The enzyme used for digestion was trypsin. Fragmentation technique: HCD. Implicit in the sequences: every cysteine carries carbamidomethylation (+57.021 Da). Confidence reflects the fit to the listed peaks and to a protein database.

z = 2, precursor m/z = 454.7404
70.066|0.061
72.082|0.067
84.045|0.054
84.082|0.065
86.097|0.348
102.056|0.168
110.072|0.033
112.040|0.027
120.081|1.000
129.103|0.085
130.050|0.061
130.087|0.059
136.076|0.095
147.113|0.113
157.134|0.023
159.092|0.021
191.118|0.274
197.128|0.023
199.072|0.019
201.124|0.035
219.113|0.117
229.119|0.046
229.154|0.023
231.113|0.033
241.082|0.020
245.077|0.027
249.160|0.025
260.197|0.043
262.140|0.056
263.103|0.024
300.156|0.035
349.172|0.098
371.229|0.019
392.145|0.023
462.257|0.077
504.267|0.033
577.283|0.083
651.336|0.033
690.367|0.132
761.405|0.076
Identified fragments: y1 147.113, y2 262.140, y3 349.172, y4 462.257, y5 577.283, y6 690.367, y7 761.405, b2 219.113, y1-H2O 129.103, y1-NH3 130.087, a2 191.118, int LS 201.124, int LD 229.119, int ALD 300.156, Imm-K-NH3 84.082, Imm-L/I 86.097, Imm-F 120.081
Proposed peptide: FALDLSDK (99%)
Modified residues: none
Formula: C41H65N9O14
Calculated monoisotopic mass: 907.4651 Da
Bonds covered: 7 of 7
Neutral mass: 907.466 Da
Termini: one end was not made by the enzyme